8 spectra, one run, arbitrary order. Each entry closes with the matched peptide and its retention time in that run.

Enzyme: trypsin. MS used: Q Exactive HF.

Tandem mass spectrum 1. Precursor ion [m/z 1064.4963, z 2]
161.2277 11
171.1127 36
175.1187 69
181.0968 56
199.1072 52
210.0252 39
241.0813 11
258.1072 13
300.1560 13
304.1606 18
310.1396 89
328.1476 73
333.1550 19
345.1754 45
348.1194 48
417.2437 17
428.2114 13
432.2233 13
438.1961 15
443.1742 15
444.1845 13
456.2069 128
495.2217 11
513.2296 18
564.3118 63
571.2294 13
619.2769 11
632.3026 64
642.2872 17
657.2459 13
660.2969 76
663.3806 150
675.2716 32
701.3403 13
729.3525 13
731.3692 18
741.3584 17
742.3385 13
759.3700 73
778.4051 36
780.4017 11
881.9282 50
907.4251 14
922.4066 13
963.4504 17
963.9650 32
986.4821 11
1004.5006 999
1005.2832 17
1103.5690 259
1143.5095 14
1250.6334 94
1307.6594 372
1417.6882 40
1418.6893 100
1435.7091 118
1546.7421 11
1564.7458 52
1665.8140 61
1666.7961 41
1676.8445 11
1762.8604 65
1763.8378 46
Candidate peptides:
1) DSYPTEQGFVPEDVFLER	almost certain
Ions assigned: 171.1127 (int. PT-CO), 175.1187 (y1), 181.0968 (int. PT-H2O), 199.1072 (int. PT), 258.1072 (int. EQ), 304.1606 (y2), 310.1396 (int. PTE-H2O), 328.1476 (int. PTE), 333.1550 (int. QGF), 348.1194 (b3-H2O), 417.2437 (y3), 432.2233 (int. QGFV), 456.2069 (int. PTEQ), 513.2296 (int. PTEQG), 564.3118 (y4), 660.2969 (int. PTEQGF), 663.3806 (y5), 778.4051 (y6), 881.9282 (y15^2), 986.4821 (y8-H2O), 1004.5006 (y8), 1103.5690 (y9), 1250.6334 (y10), 1307.6594 (y11), 1418.6893 (y12-NH3), 1435.7091 (y12), 1546.7421 (y13-H2O), 1564.7458 (y13), 1665.8140 (y14), 1762.8604 (y15)
Eluted at 91.3 min

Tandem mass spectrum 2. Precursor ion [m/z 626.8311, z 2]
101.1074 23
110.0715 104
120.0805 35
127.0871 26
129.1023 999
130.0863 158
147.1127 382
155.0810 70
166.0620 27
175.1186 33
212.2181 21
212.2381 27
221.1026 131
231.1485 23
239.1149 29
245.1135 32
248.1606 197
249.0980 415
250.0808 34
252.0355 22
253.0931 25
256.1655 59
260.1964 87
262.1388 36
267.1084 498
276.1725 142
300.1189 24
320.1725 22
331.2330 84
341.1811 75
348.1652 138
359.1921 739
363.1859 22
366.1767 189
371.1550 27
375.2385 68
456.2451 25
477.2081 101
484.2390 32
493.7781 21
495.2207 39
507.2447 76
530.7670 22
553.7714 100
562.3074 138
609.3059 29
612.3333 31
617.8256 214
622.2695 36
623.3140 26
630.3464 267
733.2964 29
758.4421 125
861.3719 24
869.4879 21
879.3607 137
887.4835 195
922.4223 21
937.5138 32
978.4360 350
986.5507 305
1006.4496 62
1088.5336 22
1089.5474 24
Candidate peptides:
1) EHVEKPSDALK	almost certain
Ions assigned: 101.1074 (K immonium), 110.0715 (H immonium), 129.1023 (y1-H2O), 130.0863 (y1-NH3), 147.1127 (y1), 239.1149 (a2), 249.0980 (b2-H2O), 260.1964 (y2), 267.1084 (b2), 300.1189 (int. PSD), 331.2330 (y3), 348.1652 (b3-H2O), 366.1767 (b3), 371.1550 (int. PSDA), 477.2081 (b4-H2O), 484.2390 (int. PSDAL), 493.7781 (y9^2), 495.2207 (b4), 553.7714 (b10^2), 562.3074 (y10^2), 612.3333 (y6-H2O), 617.8256 (precursor-H2O^2), 623.3140 (b5), 630.3464 (y6), 758.4421 (y7), 887.4835 (y8), 922.4223 (b8), 986.5507 (y9), 1088.5336 (b10-H2O)
Eluted at 17.0 min

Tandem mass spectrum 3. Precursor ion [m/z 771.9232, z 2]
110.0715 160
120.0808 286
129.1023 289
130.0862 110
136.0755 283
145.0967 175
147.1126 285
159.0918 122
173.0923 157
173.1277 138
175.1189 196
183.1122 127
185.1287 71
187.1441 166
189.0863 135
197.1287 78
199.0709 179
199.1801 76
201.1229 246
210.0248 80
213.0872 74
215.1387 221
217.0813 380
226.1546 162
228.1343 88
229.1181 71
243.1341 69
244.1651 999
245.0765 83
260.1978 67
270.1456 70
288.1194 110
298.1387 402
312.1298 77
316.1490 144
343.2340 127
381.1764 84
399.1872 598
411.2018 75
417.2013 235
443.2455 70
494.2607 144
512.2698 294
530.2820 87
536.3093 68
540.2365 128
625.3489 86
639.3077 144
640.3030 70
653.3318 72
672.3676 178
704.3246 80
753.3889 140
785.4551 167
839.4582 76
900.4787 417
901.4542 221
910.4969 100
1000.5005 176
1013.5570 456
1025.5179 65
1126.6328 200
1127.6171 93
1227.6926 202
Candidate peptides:
1) DTVTLLDINNTVPK	almost certain
Ions assigned: 129.1023 (y1-H2O), 130.0862 (y1-NH3), 147.1126 (y1), 173.1277 (int. TV-CO), 183.1122 (int. TV-H2O), 187.1441 (int. TL-CO), 189.0863 (a2), 197.1287 (int. VP), 199.0709 (b2-H2O), 201.1229 (int. TV), 215.1387 (int. TL), 217.0813 (b2), 226.1546 (y2-H2O), 228.1343 (int. IN), 229.1181 (int. LD), 244.1651 (y2), 298.1387 (b3-H2O), 316.1490 (b3), 343.2340 (y3), 399.1872 (b4-H2O), 417.2013 (b4), 512.2698 (b5-H2O), 530.2820 (b5), 625.3489 (b6-H2O), 672.3676 (y6), 785.4551 (y7), 900.4787 (y8), 1013.5570 (y9), 1227.6926 (y11)
Eluted at 74.8 min

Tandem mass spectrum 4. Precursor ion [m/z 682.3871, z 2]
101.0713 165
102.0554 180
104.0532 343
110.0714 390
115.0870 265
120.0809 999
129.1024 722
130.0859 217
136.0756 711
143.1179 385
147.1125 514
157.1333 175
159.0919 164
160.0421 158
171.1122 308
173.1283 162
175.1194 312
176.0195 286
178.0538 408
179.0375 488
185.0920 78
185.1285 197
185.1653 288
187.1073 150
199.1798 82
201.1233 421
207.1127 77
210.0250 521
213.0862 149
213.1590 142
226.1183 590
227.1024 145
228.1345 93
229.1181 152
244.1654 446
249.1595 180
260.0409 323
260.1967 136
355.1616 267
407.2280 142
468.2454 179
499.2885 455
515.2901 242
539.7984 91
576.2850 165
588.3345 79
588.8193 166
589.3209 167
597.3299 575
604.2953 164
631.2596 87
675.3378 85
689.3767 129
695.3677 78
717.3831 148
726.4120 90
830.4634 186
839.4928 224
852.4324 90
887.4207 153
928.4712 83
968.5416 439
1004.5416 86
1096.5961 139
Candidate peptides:
1) GLPQELNLPSAPK	highly likely
Ions assigned: 101.0713 (Q immonium), 102.0554 (E immonium), 129.1024 (y1-H2O), 130.0859 (y1-NH3), 143.1179 (a2), 147.1125 (y1), 171.1122 (b2), 244.1654 (y2), 355.1616 (int. PQE), 468.2454 (int. LPQE), 499.2885 (y5), 539.7984 (y10-H2O^2), 588.8193 (y11-NH3^2), 589.3209 (y11-NH3^2 13C), 597.3299 (y11^2), 695.3677 (int. PQELNL), 726.4120 (y7), 839.4928 (y8), 968.5416 (y9), 1096.5961 (y10)
Eluted at 61.3 min

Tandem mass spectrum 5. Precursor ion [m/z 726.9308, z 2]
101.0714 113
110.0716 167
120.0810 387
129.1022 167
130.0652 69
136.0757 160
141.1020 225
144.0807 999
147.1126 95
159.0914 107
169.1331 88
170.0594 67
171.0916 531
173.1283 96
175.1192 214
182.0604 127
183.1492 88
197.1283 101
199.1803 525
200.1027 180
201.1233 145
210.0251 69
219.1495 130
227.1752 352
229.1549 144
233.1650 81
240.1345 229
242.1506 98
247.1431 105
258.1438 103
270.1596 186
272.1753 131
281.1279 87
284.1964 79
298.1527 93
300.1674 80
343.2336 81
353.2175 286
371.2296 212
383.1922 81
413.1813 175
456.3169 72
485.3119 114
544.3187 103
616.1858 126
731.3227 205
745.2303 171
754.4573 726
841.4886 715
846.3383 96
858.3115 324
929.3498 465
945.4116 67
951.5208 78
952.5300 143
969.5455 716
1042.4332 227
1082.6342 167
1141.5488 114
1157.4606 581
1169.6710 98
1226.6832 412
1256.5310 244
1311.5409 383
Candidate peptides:
1) LLGSIQSPIANLAR	almost certain
Ions assigned: 101.0714 (Q immonium), 175.1192 (y1), 199.1803 (a2), 227.1752 (b2), 240.1345 (int. LGS-H2O), 258.1438 (int. LGS), 284.1964 (b3), 343.2336 (a4), 353.2175 (b4-H2O), 371.2296 (b4), 544.3187 (y5), 754.4573 (y7), 841.4886 (y8), 952.5300 (y9-NH3), 969.5455 (y9), 1082.6342 (y10), 1169.6710 (y11), 1226.6832 (y12)
Eluted at 72.4 min

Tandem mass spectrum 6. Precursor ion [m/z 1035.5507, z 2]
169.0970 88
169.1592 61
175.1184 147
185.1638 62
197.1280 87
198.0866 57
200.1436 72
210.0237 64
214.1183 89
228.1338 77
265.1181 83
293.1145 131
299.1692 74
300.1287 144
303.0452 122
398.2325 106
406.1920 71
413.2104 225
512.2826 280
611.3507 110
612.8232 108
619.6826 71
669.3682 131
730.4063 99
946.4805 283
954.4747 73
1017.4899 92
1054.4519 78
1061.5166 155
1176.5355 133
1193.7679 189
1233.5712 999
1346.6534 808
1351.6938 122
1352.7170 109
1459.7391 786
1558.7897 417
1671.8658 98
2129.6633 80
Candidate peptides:
1) VNNALVIIGDDSENVALSAR	almost certain
Ions assigned: 175.1184 (y1), 214.1183 (b2), 299.1692 (int. NAL), 300.1287 (int. NNA), 413.2104 (int. NNAL), 512.2826 (b5), 611.3507 (b6), 730.4063 (y7), 946.4805 (y9), 1061.5166 (y10), 1176.5355 (y11), 1233.5712 (y12), 1346.6534 (y13), 1459.7391 (y14), 1558.7897 (y15), 1671.8658 (y16)
Eluted at 79.4 min

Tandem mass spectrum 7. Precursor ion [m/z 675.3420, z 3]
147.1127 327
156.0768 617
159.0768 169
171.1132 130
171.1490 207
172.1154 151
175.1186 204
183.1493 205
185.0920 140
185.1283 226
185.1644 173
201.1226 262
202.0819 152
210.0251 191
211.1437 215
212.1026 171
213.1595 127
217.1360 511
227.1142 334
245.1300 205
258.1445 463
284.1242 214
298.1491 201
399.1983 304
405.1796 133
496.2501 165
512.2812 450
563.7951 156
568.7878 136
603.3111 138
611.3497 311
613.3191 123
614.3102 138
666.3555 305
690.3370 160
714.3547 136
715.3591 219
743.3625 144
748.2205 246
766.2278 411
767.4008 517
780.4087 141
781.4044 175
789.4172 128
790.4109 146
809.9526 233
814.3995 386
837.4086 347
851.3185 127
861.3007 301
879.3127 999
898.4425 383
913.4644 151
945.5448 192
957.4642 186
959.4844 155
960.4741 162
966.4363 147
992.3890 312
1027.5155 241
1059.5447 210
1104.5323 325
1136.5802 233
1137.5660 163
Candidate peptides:
1) GRETELGAVNVMTGIYTGR	highly likely
Ions assigned: 175.1186 (y1), 496.2501 (y4), 563.7951 (b11^2), 666.3555 (y6), 743.3625 (b7), 767.4008 (y7), 814.3995 (b8), 898.4425 (y8), 913.4644 (b9), 1027.5155 (b10)
Eluted at 66.2 min

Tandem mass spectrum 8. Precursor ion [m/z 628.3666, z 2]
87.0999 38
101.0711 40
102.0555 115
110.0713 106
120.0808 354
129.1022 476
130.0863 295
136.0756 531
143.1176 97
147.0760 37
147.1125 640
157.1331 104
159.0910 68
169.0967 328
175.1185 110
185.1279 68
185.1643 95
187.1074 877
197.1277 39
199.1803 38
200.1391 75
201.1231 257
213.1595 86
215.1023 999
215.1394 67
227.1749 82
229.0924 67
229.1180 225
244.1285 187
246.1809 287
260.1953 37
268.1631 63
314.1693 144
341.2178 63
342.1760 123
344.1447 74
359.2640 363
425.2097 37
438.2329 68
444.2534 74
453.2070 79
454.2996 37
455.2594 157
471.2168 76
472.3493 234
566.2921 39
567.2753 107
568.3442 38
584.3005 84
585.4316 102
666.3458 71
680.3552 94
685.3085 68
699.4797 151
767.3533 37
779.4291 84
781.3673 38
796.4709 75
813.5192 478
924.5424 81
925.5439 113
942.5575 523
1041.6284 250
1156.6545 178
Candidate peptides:
1) VDVENNLLLVK	almost certain
Ions assigned: 102.0555 (E immonium), 129.1022 (y1-H2O), 130.0863 (y1-NH3), 147.1125 (y1), 185.1643 (int. LV-CO), 187.1074 (a2), 199.1803 (int. LL-CO), 201.1231 (int. VE-CO), 213.1595 (int. LV), 215.1023 (b2), 227.1749 (int. LL), 229.0924 (int. NN), 229.1180 (int. VE), 246.1809 (y2), 314.1693 (b3), 341.2178 (int. NLL), 342.1760 (int. NNL), 344.1447 (int. DVE), 359.2640 (y3), 454.2996 (int. NLLL), 455.2594 (int. NNLL), 471.2168 (int. ENNL), 472.3493 (y4), 585.4316 (y5), 699.4797 (y6), 767.3533 (b7-NH3), 813.5192 (y7), 924.5424 (y8-H2O), 942.5575 (y8), 1041.6284 (y9), 1156.6545 (y10)
Eluted at 65.0 min